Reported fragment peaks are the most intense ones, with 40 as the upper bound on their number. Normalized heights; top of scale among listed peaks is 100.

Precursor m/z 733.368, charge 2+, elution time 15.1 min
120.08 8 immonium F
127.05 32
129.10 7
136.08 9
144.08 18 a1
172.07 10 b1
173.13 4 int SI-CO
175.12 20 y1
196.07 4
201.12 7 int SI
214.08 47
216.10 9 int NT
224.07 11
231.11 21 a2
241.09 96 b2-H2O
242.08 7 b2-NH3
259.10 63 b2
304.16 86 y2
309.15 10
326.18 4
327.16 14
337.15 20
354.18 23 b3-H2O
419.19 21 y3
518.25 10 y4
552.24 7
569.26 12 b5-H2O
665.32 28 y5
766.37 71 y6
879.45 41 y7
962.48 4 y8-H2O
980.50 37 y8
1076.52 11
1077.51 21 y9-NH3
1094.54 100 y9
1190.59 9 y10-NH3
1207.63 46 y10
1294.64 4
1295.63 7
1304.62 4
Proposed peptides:
1. (+57.02)-NSINTLTFVDER | 0.90
Modifications: carbamidomethylation on the N-terminus
Monoisotopic mass: 1464.7209 Da
Explained intensity: 80%
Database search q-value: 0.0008
Protein: Cytochrome c oxidase subunit 3 (cox3, O21049)
Location: 235-246
Organism: Dictyostelium discoideum
Order taken from the database: none

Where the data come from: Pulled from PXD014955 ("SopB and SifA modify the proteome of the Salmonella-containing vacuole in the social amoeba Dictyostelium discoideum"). The study covers Dictyostelium discoideum and Salmonella enterica subsp. enterica serovar Typhimurium str. 14028S. Sample conditions: fraction: gel slice 1. Proteins were digested with trypsin. Instrument: Q Exactive (fragmentation by HCD).